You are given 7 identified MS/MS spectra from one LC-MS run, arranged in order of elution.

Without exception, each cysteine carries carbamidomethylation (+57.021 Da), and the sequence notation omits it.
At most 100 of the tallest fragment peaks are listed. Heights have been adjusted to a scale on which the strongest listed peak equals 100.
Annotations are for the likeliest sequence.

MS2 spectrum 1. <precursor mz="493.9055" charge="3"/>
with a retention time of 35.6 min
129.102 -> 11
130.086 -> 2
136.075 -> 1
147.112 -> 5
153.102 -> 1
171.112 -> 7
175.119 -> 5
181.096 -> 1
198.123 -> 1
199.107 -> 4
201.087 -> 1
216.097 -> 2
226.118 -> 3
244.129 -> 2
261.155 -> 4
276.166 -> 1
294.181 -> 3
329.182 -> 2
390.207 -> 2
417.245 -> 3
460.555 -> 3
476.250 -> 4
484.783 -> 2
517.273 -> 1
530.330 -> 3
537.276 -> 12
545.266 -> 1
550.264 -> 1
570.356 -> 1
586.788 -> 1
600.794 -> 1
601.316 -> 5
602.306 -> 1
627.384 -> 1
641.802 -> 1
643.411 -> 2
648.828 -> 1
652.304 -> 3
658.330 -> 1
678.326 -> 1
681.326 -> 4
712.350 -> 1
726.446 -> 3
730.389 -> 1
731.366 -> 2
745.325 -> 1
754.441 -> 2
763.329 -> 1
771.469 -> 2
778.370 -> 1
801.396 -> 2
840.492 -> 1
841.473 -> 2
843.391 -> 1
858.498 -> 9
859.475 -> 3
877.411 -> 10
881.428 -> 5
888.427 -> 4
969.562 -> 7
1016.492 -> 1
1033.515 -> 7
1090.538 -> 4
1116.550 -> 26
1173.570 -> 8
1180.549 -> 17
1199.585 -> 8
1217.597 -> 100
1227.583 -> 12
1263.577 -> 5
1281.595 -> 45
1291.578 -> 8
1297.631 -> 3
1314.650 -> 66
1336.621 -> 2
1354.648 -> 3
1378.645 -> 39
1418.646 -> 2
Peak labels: 175.12 (y1 +R) | 276.17 (y2 +T) | 390.21 (y3 +N) | 537.28 (y4 +F) | 652.30 (y5 +D) | 877.41 (y7 +PQ) | 1033.52 (y8 +R) | 1180.55 (y9 +M(ox)) | 1281.60 (y10 +T) | 1378.65 (y11 +P) | 199.11 (b2 +TP) | 763.33 (y6-NH3) | 1016.49 (y8-NH3) | 1116.55 (y9-CH4SO) | 1217.60 (y10-CH4SO) | 1263.58 (y10-H2O) | 1314.65 (y11-CH4SO) | 181.10 (b2-H2O) | 171.11 (a2)
Possible identities:
#1 TPTM(ox)RPQDFNTR: near certain
Chemical formula: C61H98N20O21S; Order taken from the database: P6-Q7
Probable co-eluting peptide: KSQILGVNK [z=2] - 147.11 (y1) | 261.16 (y2) | 417.25 (y4) | 530.33 (y5) | 570.36 (b5) | 627.38 (b6) | 643.41 (y6) | 726.45 (b7) | 771.47 (y7) | 840.49 (b8) | 858.50 (y8)

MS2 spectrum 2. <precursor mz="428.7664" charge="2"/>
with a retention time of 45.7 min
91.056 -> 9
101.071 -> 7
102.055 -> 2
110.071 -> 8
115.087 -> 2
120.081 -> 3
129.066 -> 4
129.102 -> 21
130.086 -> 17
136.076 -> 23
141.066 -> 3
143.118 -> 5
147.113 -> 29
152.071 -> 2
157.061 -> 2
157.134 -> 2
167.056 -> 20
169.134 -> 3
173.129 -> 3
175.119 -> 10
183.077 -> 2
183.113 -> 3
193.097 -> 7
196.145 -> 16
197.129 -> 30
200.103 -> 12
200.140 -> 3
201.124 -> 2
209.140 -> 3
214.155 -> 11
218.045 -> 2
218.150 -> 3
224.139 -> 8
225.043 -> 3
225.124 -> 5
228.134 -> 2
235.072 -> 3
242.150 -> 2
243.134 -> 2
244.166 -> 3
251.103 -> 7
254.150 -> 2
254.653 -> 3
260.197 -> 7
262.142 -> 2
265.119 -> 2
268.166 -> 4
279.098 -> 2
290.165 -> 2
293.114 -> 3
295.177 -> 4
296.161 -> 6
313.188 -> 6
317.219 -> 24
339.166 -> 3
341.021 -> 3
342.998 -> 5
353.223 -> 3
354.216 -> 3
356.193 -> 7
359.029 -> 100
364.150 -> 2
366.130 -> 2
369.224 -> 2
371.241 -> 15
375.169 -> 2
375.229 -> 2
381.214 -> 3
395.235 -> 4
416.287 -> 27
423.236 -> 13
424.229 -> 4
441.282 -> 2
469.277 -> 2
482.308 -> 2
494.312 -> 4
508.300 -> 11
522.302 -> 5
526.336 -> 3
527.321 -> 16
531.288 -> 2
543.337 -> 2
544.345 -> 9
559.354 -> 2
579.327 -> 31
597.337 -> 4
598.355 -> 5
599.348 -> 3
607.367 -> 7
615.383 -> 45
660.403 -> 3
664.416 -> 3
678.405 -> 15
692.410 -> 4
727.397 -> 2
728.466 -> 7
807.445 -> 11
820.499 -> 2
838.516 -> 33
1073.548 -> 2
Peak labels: 147.11 (y1 +K) | 260.20 (y2 +I) | 317.22 (y3 +G) | 416.29 (y4 +V) | 544.35 (y5 +Q) | 615.38 (y6 +A) | 728.47 (y7 +L) | 242.15 (b2 +QL) | 313.19 (b3 +A) | 597.34 (b6 +QVG) | 129.10 (y1-H2O) | 130.09 (y1-NH3) | 527.32 (y5-NH3) | 598.36 (y6-NH3) | 224.14 (b2-H2O) | 225.12 (b2-NH3) | 295.18 (b3-H2O) | 296.16 (b3-NH3) | 423.24 (b4-H2O) | 522.30 (b5-H2O) | 579.33 (b6-H2O) | 692.41 (b7-H2O) | 101.07 (a1) | 214.16 (a2) | 356.19 (AQVG internal)
Possible identities:
#1 QLAQVGIK: near certain
Chemical formula: C38H69N11O11; Order taken from the database: none
Probable co-eluting peptide: ISDYEAVHPVR [z=3] - 175.12 (y1) | 201.12 (b2) | 371.24 (y3) | 508.30 (y4) | 607.37 (y5) | 678.41 (y6) | 807.45 (y7)

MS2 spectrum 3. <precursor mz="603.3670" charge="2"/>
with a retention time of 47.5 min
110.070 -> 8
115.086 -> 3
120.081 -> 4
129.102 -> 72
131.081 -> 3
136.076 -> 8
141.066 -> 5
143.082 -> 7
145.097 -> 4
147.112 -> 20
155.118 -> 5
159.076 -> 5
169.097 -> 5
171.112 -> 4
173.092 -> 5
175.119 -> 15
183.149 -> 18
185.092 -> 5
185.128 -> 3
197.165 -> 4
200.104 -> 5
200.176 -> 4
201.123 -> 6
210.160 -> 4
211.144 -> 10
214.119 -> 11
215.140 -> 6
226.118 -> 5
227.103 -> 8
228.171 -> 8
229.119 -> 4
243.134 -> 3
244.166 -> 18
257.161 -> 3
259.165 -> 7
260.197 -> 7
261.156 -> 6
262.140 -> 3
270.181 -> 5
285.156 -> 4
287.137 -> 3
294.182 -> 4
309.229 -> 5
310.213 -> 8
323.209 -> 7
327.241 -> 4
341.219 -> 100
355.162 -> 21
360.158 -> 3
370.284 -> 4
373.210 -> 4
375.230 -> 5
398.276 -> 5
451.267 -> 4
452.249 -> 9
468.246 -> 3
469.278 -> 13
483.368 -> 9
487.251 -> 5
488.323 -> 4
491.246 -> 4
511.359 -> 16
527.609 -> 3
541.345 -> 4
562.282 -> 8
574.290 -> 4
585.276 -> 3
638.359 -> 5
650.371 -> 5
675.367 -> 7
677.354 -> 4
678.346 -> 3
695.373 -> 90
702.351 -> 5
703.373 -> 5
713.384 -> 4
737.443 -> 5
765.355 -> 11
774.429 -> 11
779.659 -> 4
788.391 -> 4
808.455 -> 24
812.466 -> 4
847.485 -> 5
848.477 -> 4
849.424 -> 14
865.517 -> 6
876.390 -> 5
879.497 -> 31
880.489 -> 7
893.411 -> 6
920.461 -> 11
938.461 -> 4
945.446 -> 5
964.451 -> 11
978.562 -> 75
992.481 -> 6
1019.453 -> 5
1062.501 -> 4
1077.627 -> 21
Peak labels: 147.11 (y1 +K) | 244.17 (y2 +P) | 341.22 (y3 +P) | 469.28 (y4 +Q) | 695.37 (y6 +PE) | 808.46 (y7 +L) | 879.50 (y8 +A) | 978.56 (y9 +V) | 1077.63 (y10 +V) | 228.17 (b2 +KV) | 327.24 (b3 +V) | 398.28 (b4 +A) | 511.36 (b5 +L) | 865.52 (b8 +PEQ) | 129.10 (y1-H2O) | 323.21 (y3-H2O) | 451.27 (y4-H2O) | 452.25 (y4-NH3) | 677.35 (y6-H2O) | 678.35 (y6-NH3) | 210.16 (b2-H2O) | 211.14 (b2-NH3) | 309.23 (b3-H2O) | 310.21 (b3-NH3) | 848.48 (b8-NH3) | 200.18 (a2) | 370.28 (a4) | 483.37 (a5) | 171.11 (VA internal) | 185.13 (AL internal) | 226.12 (QP internal) | 227.10 (PE internal) | 270.18 (VVA internal) | 355.16 (PEQ internal) | 468.25 (LPEQ internal)
Possible identities:
#1 KVVALPEQPPK: near certain
Chemical formula: C56H96N14O15; Order taken from the database: P6-E7

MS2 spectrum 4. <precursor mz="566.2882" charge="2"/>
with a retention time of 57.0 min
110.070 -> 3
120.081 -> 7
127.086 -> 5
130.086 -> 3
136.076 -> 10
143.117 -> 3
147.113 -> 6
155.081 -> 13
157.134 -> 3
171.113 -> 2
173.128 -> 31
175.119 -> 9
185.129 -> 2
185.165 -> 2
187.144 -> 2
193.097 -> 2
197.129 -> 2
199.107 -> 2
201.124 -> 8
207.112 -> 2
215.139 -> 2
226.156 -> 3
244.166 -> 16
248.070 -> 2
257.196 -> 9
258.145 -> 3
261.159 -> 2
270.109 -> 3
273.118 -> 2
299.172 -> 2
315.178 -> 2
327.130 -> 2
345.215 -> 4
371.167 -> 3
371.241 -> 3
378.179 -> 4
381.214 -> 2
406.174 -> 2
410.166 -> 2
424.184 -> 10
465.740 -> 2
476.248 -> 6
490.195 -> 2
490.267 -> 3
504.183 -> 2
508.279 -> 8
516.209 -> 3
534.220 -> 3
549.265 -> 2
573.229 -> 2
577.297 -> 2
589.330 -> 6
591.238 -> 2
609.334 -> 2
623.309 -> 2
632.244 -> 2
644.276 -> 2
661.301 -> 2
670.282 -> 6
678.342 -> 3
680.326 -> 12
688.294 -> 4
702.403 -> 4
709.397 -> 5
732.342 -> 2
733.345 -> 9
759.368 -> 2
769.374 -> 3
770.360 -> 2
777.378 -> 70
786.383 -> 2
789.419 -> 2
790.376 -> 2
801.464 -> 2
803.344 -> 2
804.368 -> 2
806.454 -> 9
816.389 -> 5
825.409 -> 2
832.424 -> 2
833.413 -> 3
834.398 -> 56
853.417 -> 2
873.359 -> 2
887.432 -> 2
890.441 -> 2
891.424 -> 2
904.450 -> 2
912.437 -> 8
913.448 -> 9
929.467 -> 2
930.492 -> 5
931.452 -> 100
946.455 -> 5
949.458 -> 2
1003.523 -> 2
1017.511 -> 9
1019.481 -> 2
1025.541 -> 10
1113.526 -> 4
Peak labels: 147.11 (y1 +K) | 244.17 (y2 +P) | 345.22 (y3 +T) | 508.28 (y4 +Y) | 623.31 (y5 +D) | 680.33 (y6 +G) | 777.38 (y7 +P) | 834.40 (y8 +G) | 931.45 (y9 +P) | 201.12 (b2 +SL) | 130.09 (y1-NH3) | 226.16 (y2-H2O) | 490.27 (y4-H2O) | 759.37 (y7-H2O) | 816.39 (y8-H2O) | 913.45 (y9-H2O) | 173.13 (a2) | 127.09 (PG-CO internal) | 155.08 (PG internal) | 171.11 (TP-CO internal) | 199.11 (TP internal) | 270.11 (PGD internal) | 327.13 (GPGD internal) | 424.18 (PGPGD internal) | 534.22 (PGDYT internal) | 136.08 (immonium Y)
Possible identities:
#1 SLPGPGDYTPK: near certain
Chemical formula: C51H78N12O17; Order taken from the database: S1-L2

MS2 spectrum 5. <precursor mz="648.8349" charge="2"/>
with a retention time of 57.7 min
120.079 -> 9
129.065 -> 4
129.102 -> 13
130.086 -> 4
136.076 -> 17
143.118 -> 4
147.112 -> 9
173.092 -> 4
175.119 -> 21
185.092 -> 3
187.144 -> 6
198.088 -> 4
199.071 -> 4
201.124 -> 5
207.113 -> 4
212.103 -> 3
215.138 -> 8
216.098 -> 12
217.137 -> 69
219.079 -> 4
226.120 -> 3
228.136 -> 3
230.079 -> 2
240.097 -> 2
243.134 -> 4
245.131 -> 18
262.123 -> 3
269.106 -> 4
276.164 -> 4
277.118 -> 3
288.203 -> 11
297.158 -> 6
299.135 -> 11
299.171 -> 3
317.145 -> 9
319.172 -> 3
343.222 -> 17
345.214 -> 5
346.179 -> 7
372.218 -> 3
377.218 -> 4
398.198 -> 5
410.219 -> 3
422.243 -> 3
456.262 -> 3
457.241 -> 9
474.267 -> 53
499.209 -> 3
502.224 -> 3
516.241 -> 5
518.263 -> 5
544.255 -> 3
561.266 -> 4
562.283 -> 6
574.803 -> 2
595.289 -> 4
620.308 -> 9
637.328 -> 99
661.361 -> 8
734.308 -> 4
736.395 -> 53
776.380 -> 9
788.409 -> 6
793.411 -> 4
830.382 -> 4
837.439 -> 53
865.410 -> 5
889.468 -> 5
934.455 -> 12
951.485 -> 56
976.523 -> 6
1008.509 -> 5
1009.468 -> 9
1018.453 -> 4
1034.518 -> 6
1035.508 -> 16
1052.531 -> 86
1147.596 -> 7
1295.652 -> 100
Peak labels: 175.12 (y1 +R) | 276.16 (y2 +T) | 377.22 (y3 +T) | 474.27 (y4 +P) | 637.33 (y5 +Y) | 319.17 (y5++) | 736.40 (y6 +V) | 837.44 (y7 +T) | 951.49 (y8 +N) | 1052.53 (y9 +T) | 245.13 (b2 +ML) | 346.18 (b3 +T) | 561.27 (b5 +NT) | 456.26 (y4-H2O) | 457.24 (y4-NH3) | 620.31 (y5-NH3) | 410.22 (y7-H2O++) | 934.46 (y8-NH3) | 1034.52 (y9-H2O) | 1035.51 (y9-NH3) | 518.26 (y9-NH3++) | 1147.60 (y10-H2O) | 574.80 (y10-NH3++) | 217.14 (a2) | 187.14 (LT-CO internal) | 198.09 (TN-H2O internal) | 201.12 (TV internal) | 215.14 (LT internal) | 216.10 (TN internal) | 299.14 (TNT-H2O internal) | 317.15 (TNT internal) | 136.08 (immonium Y)
Possible identities:
#1 MLTNTVYPTTR: near certain
Chemical formula: C56H93N15O18S; Order taken from the database: M1-L2

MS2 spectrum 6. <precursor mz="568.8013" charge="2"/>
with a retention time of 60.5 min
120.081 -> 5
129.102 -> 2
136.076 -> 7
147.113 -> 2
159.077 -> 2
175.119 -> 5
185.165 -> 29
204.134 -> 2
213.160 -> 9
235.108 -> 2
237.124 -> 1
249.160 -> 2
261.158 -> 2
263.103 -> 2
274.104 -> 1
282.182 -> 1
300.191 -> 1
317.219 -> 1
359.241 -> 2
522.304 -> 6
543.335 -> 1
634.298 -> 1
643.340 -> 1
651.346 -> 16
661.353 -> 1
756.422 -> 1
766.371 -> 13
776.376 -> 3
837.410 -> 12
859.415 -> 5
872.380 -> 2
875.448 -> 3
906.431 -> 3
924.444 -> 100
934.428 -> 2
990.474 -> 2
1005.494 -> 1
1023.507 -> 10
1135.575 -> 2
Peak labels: 175.12 (y1 +R) | 359.24 (y3 +AL) | 522.30 (y4 +Y) | 651.35 (y5 +E) | 766.37 (y6 +D) | 837.41 (y7 +A) | 924.44 (y8 +S) | 1023.51 (y9 +V) | 213.16 (b2 +LV) | 300.19 (b3 +S) | 906.43 (y8-H2O) | 1005.49 (y9-H2O) | 282.18 (b3-H2O) | 185.17 (a2) | 159.08 (SA internal) | 235.11 (YA internal) | 274.10 (SAD internal) | 136.08 (immonium Y)
Possible identities:
#1 LVSADEYALR: near certain
Chemical formula: C50H81N13O17; Order taken from the database: A8-L9

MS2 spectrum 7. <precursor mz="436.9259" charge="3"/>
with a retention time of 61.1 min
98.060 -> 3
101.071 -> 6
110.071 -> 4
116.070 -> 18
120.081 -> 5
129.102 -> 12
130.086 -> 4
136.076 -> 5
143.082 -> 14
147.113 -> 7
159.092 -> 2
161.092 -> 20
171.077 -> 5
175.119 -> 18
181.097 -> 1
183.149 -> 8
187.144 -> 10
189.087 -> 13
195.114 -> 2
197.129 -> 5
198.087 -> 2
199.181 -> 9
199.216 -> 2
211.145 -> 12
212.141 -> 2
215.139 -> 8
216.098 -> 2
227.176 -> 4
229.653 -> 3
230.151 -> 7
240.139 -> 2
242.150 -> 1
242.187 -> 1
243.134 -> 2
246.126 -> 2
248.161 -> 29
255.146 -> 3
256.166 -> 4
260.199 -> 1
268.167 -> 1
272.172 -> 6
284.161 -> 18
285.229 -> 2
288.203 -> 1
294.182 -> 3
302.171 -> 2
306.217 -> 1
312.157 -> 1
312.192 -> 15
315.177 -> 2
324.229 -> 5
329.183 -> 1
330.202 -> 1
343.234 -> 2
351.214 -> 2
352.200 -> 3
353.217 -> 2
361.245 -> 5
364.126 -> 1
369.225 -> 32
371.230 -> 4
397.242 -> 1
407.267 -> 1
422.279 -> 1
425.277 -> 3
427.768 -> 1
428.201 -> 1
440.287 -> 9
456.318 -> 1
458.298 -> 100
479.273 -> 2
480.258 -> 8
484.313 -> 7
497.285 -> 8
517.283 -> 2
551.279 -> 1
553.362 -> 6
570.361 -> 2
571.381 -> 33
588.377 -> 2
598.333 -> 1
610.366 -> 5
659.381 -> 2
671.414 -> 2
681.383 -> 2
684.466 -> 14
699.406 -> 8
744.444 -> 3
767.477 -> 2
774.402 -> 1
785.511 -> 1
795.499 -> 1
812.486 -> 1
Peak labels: 175.12 (y1 +R) | 272.17 (y2 +P) | 369.23 (y3 +P) | 497.29 (y4 +Q) | 610.37 (y5 +L) | 242.19 (b2 +KL) | 371.23 (b3 +E) | 484.31 (b4 +I) | 699.41 (b6 +SQ) | 812.49 (b7 +L) | 255.15 (y2-NH3) | 351.21 (y3-H2O) | 352.20 (y3-NH3) | 479.27 (y4-H2O) | 480.26 (y4-NH3) | 353.22 (b3-H2O) | 343.23 (a3) | 456.32 (a4) | 671.41 (a6) | 101.07 (immonium Q)
Possible identities:
#1 KLEISQLQPPR: near certain
Chemical formula: C58H101N17O17; Order taken from the database: K1-L2, S5-Q6
Probable co-eluting peptide: STIIPLTK [z=2] - 147.11 (y1) | 189.09 (b2) | 248.16 (y2) | 302.17 (b3) | 361.25 (y3) | 458.30 (y4) | 571.38 (y5) | 684.47 (y6) | 785.51 (y7)

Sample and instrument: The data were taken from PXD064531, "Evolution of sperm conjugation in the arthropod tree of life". The sample: organism: Cuerna striata; material: spermatostyles (pooled from several males); extract: SDS-PAGE gel slice, in-gel tryptic digest; fraction: gel slice 2. The protease here was trypsin. Note that the instrument was Orbitrap Fusion Lumos.